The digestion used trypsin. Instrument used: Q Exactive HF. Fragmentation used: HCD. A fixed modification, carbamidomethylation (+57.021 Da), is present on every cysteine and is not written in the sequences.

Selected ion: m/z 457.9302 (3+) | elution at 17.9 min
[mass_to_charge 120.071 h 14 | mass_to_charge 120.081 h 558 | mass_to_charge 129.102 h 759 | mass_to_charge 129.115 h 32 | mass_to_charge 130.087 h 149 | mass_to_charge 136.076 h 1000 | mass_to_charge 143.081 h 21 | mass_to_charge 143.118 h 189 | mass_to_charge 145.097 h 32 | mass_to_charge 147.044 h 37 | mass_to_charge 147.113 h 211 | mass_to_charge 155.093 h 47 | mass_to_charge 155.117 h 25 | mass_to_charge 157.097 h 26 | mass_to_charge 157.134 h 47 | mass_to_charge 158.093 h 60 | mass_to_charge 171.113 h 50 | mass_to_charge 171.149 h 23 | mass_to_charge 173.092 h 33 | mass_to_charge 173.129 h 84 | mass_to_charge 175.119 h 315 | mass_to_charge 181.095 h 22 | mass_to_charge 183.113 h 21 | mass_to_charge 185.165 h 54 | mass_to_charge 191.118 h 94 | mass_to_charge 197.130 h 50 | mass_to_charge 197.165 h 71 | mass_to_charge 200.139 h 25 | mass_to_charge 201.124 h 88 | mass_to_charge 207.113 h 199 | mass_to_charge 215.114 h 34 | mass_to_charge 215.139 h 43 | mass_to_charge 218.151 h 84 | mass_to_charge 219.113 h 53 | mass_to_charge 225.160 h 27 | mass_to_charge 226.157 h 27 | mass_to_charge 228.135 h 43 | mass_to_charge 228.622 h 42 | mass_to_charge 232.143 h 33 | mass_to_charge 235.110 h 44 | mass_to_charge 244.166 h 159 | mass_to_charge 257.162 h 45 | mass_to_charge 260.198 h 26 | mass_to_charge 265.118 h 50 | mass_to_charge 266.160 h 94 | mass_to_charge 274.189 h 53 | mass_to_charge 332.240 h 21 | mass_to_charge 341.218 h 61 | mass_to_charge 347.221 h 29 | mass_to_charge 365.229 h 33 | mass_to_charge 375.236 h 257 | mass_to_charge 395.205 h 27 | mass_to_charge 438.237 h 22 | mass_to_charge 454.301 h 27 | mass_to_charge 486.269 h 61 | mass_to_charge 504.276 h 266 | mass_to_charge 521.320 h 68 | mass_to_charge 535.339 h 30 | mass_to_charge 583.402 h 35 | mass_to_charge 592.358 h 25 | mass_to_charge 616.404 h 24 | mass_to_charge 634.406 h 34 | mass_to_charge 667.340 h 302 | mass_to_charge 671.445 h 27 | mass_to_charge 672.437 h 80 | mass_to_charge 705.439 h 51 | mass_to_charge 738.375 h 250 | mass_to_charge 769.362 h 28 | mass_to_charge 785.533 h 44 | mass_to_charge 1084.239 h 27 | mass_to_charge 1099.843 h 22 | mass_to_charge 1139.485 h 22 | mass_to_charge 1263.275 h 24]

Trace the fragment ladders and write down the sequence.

For precursor m/z 457.9302 and charge 3+: neutral mass 1370.769 Da.

y ladder from the C-terminus, baseline water + proton = 19.018:
y1 175.119: +156.101 = R
y2 274.189: +99.070 = V
y3 375.236: +101.047 = T
y4 504.276: +129.040 = E
y5 667.340: +163.064 = Y
y6 738.375: +71.035 = A
End of the y ladder to MH+: 633.40 = a gap that this step does not resolve

b ladder as read from the N-terminus, with a proton (1.007) as the base:
b2 266.160: +265.153 = maybe H + K; order not shown
b3 365.229: +99.069 = V
b 521.320: +156.091 = maybe R, or G + V; order not shown
b 634.406: +113.086 = L/I
b 705.439: +71.033 = A

From these steps alone: {265.153}V{156.091}LAYETVR. L stands for leucine or isoleucine, which have the same mass.

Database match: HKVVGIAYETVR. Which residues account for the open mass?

The gap of 265.153 is HK, calculated 265.154.
The gap of 156.091 is VG, calculated 156.090.
The peptide's calculated mass is 1370.767 Da.

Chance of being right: 98%
Peak identities: int(VG-CO) = 129.10, R immonium = 129.12, Y immonium = 136.08, int(GI-CO) = 143.12, int(VG) = 157.10, y1-NH3 = 158.09, int(GI) = 171.11, int(TV-CO) = 173.13, y1 = 175.12, int(TV-H2O) = 183.11, int(TV) = 201.12, y2-NH3 = 257.16, b2 = 266.16, y2 = 274.19, int(VGIA) = 341.22, b3-H2O = 347.22, b3 = 365.23, y3 = 375.24, y4-H2O = 486.27, y4 = 504.28, b5 = 521.32, b6 = 634.41, y5 = 667.34, b7 = 705.44, y6 = 738.38